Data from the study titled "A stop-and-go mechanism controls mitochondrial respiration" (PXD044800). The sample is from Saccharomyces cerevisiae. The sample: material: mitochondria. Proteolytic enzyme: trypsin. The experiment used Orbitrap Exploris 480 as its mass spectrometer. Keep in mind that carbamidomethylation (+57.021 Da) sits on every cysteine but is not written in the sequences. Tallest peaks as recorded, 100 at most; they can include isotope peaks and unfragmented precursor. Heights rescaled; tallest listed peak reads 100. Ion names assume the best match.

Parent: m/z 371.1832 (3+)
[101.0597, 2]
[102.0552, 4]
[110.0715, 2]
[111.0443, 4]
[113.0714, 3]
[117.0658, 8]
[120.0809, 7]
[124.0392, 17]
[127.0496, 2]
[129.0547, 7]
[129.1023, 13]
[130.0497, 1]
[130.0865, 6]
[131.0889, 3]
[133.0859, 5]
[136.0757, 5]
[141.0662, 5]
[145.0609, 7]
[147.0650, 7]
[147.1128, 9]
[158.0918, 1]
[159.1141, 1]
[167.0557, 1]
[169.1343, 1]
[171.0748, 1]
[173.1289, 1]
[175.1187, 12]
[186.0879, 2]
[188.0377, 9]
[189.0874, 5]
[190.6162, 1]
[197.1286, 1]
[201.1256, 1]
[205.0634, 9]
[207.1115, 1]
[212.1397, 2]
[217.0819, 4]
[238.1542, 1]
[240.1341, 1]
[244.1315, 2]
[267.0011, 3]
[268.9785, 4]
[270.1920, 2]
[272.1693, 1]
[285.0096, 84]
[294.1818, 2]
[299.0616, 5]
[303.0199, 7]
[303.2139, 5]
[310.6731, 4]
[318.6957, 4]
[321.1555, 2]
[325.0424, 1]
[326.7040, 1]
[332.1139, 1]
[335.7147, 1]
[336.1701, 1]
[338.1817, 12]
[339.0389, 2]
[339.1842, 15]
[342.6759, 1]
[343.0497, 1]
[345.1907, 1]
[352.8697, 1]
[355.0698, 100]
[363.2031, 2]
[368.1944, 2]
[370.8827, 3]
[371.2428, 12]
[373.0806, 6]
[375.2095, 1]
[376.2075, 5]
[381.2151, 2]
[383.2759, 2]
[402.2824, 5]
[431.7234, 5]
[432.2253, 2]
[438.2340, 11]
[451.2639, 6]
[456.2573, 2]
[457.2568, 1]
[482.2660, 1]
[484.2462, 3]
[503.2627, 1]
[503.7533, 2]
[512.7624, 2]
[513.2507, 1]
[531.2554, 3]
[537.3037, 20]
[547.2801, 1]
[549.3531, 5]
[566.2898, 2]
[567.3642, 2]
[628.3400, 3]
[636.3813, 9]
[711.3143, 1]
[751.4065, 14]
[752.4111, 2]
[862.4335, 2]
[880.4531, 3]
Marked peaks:
175.1187,y1
303.2139,y2
402.2824,y3
549.3531,y4
636.3813,y5
318.6957,y5²⁺
751.4065,y6
376.2075,y6²⁺
880.4531,y7
484.2462,y8²⁺
512.7624,y9²⁺
145.0609,b2
158.0918,y1-NH3
862.4335,y7-H2O
431.7234,y7-H2O²⁺
503.7533,y9-H2O²⁺
127.0496,b2-H2O
117.0658,a2
102.0552,E immonium
120.0809,F immonium
432.2253,y7-H2O²⁺+i
752.4111,y6+i
Proposed sequence: SGSEDSFVKR
How sure: high, 99%
Elemental formula: C46H74N14O18; Monoisotopic mass: 1110.5306 Da; Intensity explained: 19%; Bonds covered: 9 of 9; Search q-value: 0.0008; Protein match: F(1)-ATPase inhibitor IF(1), mitochondrial (INH1, P01097); Residues: 33-42; Protein's organism: Saccharomyces cerevisiae; Specificity: one end was not made by the enzyme; Order not shown by the fragments: none